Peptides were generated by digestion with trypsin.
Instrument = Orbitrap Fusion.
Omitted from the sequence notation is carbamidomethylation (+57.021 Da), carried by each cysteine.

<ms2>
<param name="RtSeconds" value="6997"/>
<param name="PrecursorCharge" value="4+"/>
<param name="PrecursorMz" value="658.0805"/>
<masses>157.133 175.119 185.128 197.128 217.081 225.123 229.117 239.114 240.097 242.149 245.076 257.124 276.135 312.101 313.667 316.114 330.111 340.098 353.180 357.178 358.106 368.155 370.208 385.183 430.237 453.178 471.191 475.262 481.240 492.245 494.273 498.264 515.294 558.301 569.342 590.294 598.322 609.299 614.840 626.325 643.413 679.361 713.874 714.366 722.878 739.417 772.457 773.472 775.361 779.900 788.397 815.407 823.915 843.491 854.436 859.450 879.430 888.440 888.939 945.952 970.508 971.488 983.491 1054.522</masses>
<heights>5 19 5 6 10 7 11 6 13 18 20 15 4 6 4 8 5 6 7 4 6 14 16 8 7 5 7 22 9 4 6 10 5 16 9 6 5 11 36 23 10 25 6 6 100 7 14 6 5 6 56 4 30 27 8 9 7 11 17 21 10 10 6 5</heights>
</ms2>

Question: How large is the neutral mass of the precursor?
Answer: The neutral mass is 2628.293 Da, from (m/z − 1.00728) × 4.

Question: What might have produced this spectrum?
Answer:
* LQQQQLDEAMSELQQLRDQTAR | 0.99

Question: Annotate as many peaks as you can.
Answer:
175.119	y1
475.262	y4
590.294	y5
430.237	y7^2
494.273	y8^2
558.301	y9^2
614.840	y10^2
679.361	y11^2
722.878	y12^2
788.397	y13^2
823.915	y14^2
888.440	y15^2
945.952	y16^2
242.149	b2
370.208	b3
498.264	b4
626.325	b5
739.417	b6
854.436	b7
1054.522	b9
970.508	y8-17
713.874	y12-18^2
714.366	y12-17^2
815.407	y14-17^2
879.430	y15-18^2
225.123	b2-17
353.180	b3-17
481.240	b4-17
609.299	b5-17
217.081	int SE
229.117	int LD
245.076	int DE
257.124	int QQ
316.114	int DEA
357.178	int QLD
385.183	int QQQ
888.939	y15^2 isotope

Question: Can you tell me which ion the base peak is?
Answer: The peak at m/z 722.878 belongs to y12^2, i.e. the last 12 residues (SELQQLRDQTAR), charge 2+.

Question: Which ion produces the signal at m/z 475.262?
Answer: The signal at m/z 475.262 corresponds to y4, namely the last 4 residues (QTAR), charge 1+.